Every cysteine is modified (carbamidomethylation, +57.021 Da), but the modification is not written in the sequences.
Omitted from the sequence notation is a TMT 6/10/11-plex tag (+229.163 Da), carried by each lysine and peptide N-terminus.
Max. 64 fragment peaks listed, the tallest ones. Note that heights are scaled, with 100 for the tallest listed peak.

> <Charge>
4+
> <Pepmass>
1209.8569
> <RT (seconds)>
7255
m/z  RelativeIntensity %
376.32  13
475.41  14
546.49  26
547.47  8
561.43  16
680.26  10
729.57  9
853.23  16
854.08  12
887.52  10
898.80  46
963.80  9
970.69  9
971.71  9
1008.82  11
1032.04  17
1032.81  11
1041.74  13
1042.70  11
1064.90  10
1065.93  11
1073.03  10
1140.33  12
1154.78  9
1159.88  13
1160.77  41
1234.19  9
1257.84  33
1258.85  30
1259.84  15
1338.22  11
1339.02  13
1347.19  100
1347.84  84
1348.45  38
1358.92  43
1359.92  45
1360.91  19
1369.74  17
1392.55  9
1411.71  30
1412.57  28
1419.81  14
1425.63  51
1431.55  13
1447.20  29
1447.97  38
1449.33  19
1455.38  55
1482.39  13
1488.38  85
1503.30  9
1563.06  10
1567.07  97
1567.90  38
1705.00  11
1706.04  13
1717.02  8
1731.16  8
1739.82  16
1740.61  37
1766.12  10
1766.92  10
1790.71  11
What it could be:
1) APYPALQASETPEETEAEPESTSEKPSDVN[Deamidated]TEETSVAVK | more likely than not, 65%
What each peak is: 1347.19 y(21)++; 898.80 y(21)+++; 1359.92 b(11) 13C; 1358.92 b(11); 1257.84 b(10); 1258.85 b(10) 13C; 1411.71 y(22)++; 1447.20 y(23)++; 546.49 y(3); 561.43 b(3); 1739.82 y(28)++; 475.41 y(2); 1041.74 b(8); 1706.04 y(14); 376.32 y(1); 1140.33 y(17)++; 1790.71 y(29)++; 1042.70 b(8) 13C; 970.69 b(7); 1234.19 y(19)++; 729.57 b(5); 1731.16 y(28)-H2O++; 547.47 y(3) 13C

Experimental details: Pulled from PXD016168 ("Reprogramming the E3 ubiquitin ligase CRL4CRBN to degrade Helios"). The specimen is from Homo sapiens. Recorded for this sample: run type: fraction series; strain: Jurkat; material: cells; health: T-cell acute lymphoblastic leukemia cell line; time: 4 hours; tmt channels: vehicle (DMSO) x3, ALV1 1 µM, ALV2 1 µM; fraction: 18. Protease used: trypsin. Setup: Orbitrap Fusion Lumos, CID. Low-resolution MS/MS; allow 0.5 m/z on fragment masses.